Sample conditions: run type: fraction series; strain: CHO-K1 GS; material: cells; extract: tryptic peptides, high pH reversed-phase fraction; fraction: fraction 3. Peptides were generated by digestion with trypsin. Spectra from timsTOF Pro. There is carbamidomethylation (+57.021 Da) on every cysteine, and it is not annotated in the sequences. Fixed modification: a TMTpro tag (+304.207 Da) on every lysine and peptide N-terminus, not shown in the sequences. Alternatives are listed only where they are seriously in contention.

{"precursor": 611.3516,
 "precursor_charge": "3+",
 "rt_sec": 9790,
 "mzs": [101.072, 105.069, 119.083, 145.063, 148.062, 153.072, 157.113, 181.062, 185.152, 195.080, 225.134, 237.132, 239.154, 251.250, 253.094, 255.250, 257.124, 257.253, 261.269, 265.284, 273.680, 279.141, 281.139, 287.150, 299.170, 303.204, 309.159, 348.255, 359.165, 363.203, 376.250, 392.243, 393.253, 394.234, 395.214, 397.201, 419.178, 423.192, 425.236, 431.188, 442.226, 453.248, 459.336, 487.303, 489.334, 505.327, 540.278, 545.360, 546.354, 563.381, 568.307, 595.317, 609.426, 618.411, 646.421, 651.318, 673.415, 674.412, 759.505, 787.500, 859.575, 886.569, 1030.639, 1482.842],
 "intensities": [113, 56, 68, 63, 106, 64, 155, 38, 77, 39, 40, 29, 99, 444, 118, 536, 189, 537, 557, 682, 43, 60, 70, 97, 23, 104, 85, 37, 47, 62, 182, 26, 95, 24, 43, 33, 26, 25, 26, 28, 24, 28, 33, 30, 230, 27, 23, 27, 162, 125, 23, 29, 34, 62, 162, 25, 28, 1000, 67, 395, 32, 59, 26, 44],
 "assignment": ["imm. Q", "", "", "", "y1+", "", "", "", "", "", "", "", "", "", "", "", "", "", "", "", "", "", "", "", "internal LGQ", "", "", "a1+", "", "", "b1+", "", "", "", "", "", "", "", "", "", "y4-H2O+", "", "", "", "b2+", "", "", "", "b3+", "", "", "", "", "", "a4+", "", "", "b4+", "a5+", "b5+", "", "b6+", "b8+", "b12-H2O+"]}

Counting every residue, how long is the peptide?
15 residues long.

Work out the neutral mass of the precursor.
The m/z less the proton mass (1.00728), all multiplied by 3, is 1831.033 Da.

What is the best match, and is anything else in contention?
1. ALGQLVGSQLTQALE (prob. 99%)

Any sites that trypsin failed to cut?
No missed cleavages.

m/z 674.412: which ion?
The identity of the m/z 674.412 peak is b4+: the first 4 residues (ALGQ), charge 1+.